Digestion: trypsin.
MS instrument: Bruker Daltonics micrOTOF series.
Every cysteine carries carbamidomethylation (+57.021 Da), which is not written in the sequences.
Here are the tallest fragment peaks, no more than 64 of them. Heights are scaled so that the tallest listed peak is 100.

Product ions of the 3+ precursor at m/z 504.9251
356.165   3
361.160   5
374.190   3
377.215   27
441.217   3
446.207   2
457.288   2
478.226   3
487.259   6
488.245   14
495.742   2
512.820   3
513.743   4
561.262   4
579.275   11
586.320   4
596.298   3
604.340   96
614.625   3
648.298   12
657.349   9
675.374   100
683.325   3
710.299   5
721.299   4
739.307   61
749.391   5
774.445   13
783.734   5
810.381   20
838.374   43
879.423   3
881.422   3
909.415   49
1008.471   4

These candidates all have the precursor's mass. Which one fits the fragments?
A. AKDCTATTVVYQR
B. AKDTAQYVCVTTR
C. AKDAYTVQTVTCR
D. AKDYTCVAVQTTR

AKDYTCVAVQTTR, choice D. Series b and y, matched ions: 0 for A, 2 for B, 1 for C and 10 for D.

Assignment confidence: secure, 99%
Assigned peaks:
mz,ion
675.374,y6+
604.340,y5+
739.307,b6+
909.415,b8+
838.374,b7+
377.215,y3+
810.381,a7+
488.245,y4-NH3+
774.445,y7+
648.298,y11-H2O++
579.275,b5+
487.259,y4-H2O+
561.262,b5-H2O+
721.299,b6-H2O+
586.320,y5-H2O+
1008.471,b9+
478.226,b4+
495.742,b9-H2O++
446.207,b8-H2O++